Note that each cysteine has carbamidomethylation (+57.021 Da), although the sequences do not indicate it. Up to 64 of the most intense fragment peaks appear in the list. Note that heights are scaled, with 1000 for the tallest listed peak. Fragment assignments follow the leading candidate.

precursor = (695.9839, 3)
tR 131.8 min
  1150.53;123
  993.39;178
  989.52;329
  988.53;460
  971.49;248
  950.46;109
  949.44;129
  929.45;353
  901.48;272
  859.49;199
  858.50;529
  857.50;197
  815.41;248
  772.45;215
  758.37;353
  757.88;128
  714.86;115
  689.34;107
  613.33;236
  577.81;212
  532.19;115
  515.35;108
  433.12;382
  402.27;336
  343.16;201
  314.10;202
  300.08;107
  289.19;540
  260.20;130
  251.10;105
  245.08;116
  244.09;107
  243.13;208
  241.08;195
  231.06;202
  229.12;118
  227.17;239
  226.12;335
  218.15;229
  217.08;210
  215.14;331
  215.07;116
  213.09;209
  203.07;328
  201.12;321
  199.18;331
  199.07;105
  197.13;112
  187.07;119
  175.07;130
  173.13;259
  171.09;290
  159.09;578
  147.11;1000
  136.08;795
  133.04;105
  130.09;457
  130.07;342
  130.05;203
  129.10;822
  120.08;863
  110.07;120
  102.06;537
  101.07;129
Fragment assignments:
147.11 y_1
218.15 y_2
289.19 y_3
402.27 y_4
515.35 y_5
772.45 y_7
988.53 y_9
757.88 y_13(2+)
129.10 y_1-18
130.09 y_1-17
201.12 y_2-17
130.05 a_1
245.08 a_2
101.07 immonium Q
102.06 immonium E
159.09 immonium W
Interpretation: (+42.01)-DDANNDPQWSEEQLIAAK [very likely, 90%]
Molecular formula: C88H132N24O35
Theoretical neutral mass: 2084.9287 Da
Protein match: Bifunctional phosphoribosylaminoimidazole carboxylase/phosphoribosylaminoimidazole succinocarboxamide synthetase (PAICS, P22234)
Order not shown by the fragments: D1-N5, D6-W9, S10-E11, E12-Q13

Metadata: The specimen is from Homo sapiens. Sample conditions: material: colorectal tissue, microdissected cells (FFPE); clinical group: cancer. The protease used was trypsin. Which fragmentation method? HCD.